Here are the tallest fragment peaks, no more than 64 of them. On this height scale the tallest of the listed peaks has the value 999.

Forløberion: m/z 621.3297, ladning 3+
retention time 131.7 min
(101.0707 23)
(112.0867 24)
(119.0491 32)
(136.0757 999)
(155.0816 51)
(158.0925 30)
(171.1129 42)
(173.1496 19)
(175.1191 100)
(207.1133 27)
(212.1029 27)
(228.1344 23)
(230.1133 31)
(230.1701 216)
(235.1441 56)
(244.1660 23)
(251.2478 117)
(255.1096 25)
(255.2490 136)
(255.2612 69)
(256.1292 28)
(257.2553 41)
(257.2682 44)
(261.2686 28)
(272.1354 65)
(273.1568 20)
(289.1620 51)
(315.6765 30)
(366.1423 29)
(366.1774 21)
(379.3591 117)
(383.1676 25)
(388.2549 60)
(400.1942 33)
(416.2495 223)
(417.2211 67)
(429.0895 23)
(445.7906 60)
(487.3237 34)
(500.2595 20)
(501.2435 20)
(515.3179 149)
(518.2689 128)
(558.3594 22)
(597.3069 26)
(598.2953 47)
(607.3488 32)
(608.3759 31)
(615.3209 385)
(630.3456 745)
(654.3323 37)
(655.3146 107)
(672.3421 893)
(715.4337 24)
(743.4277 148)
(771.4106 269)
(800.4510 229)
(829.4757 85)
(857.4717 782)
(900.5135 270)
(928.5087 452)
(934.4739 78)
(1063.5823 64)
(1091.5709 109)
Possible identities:
* [TMT6plex]-WVDLGGAYVGPTQNR: very high
Modifications: a TMT 6/10/11-plex tag on the N-terminus | Elemental formula: C81[13C]4H129N22[15N]O24 | Share of listed intensity explained: 87% | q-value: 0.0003 | From protein: monoamine oxidase (A0A3Q2CV34) | Location: 54-68 | Neutral mass: 1860.967 Da | Order not shown by the fragments: none
Marked peaks: 136.0757 Imm-Y, 672.3421 y6, 857.4717 b6, 630.3456 b3, 928.5087 b7, 615.3209 y5, 900.5135 a7, 771.4106 y7, 800.4510 b5, 416.2495 b1, 230.1701 cleaved tag, 515.3179 b2, 743.4277 b4, 518.2689 y4, 1091.5709 b8, 655.3146 y6-NH3, 175.1191 y1, 829.4757 a6, 934.4739 y8, 417.2211 y3, 272.1354 y2-NH3, 1063.5823 a8, 388.2549 a1, 155.0816 internal GP, 289.1620 y2, 598.2953 y5-NH3, 171.1129 internal LG, 654.3323 y6-H2O, 487.3237 a2, 400.1942 y3-NH3, 230.1133 internal TQ, 158.0925 y1-NH3, 256.1292 internal GPT, 212.1029 internal TQ-H2O, 597.3069 y5-H2O, 112.0867 Imm-R-NH3, 715.4337 a4, 228.1344 internal LGG, 101.0707 Imm-Q, 500.2595 y4-H2O, 501.2435 y4-NH3

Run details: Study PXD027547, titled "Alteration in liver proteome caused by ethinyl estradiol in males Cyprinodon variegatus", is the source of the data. organism=Cyprinodon variegatus. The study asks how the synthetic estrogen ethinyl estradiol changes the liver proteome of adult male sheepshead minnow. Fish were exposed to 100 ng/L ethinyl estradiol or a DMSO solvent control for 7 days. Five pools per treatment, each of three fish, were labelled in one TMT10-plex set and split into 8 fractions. Conditions of this sample: run type: fraction series; material: liver; sex: male; TMT mix: 5 ethinyl estradiol 100 ng/L pools and 5 solvent control (DMSO) pools; time: 7 days exposure. Protease used: trypsin. The measurements were made on LTQ Orbitrap Elite.